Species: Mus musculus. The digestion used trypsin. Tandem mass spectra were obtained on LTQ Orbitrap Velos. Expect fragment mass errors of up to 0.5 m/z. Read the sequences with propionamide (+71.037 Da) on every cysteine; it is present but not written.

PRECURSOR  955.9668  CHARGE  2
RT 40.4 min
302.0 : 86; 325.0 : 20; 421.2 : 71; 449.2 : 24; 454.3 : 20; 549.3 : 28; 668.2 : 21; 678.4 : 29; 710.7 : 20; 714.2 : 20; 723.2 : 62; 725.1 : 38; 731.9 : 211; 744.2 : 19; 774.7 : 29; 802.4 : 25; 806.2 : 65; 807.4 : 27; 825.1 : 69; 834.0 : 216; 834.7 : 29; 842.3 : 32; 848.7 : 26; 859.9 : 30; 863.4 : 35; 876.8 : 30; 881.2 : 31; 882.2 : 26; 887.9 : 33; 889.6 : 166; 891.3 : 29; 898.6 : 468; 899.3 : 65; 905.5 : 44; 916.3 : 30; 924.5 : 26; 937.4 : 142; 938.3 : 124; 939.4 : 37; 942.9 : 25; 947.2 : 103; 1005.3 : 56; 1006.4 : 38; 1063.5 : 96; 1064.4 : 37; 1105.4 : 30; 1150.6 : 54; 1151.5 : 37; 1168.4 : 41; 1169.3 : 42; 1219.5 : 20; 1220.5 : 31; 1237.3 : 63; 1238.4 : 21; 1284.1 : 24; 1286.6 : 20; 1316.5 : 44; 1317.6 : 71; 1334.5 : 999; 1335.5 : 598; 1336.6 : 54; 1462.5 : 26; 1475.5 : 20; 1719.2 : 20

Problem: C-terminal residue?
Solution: R (arginine).

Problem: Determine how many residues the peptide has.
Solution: It contains 17 residues.

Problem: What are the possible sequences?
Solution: DEGFKPSSGTVQELNFR, very high

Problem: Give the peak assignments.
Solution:
302.0,b3
421.2,a4
449.2,b4
678.4,y5
731.9,y13++
744.2,b7-NH3
806.2,y6
834.0,y15++
889.6,y16-H2O++
898.6,y16++
947.2,precursor-H2O++
1063.5,y9
1064.4,y9 13C
1105.4,b11
1150.6,y10
1151.5,y10 13C
1219.5,y11-H2O
1220.5,y11-NH3
1316.5,y12-H2O
1317.6,y12-NH3
1334.5,y12
1335.5,y12 13C
1475.5,b14

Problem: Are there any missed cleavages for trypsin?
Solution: Zero.